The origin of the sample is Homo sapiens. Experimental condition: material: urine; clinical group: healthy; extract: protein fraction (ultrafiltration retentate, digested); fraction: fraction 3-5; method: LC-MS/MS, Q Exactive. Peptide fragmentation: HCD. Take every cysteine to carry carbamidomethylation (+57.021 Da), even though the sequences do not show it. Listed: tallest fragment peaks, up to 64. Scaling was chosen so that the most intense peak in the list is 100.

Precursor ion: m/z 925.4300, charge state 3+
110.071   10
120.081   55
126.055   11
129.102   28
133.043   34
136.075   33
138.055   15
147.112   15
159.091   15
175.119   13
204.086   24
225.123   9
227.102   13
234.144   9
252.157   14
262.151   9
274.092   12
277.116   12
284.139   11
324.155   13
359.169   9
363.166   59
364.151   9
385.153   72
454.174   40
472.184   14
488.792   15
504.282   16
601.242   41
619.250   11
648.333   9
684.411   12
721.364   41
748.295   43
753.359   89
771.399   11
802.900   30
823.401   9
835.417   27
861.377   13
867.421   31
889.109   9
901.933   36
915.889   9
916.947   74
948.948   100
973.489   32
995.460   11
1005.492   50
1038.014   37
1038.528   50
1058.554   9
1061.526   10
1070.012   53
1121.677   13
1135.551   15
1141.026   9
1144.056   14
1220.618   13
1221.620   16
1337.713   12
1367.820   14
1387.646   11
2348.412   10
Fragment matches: y1 +R = 175.119, y2 +S = 262.151, y12^2+ = 753.359, y13^2+ +V = 802.900, y14^2+ +E = 867.421, y15^2+ +Y = 948.948, y16^2+ +I = 1005.492, y17^2+ +E = 1070.012, y3-NH3 = 359.169, y12-CH4SO^2+ = 721.364, y14-CH4SO^2+ = 835.417, y15-CH4SO^2+ = 916.947, y16-CH4SO^2+ = 973.489, y17-CH4SO^2+ = 1038.014, b2-NH3 = 225.123, b3-NH3 = 385.153, b4-NH3 = 472.184, b5-NH3 = 619.250, b6-NH3 = 748.295, b7-NH3 = 861.377, p^2+ = 1387.646, FE internal = 277.116, PW internal = 284.139, SFE internal = 364.151, immonium F = 120.081, immonium C(cam) = 133.043, immonium Y = 136.075, immonium W = 159.091
Suggested sequence: QLCSFEIYEVPWEDRM[Oxidation]SLVNSR (prob. 90%)
Mods: oxidation on M16 | Chemical formula: C121H184N32O39S2 | Precursor error: -5.7 ppm | Matched intensity: 60% | Protein: Cystatin-S (CST4, P01036) | Stretches of unproven order: Q1-F5, P11-N20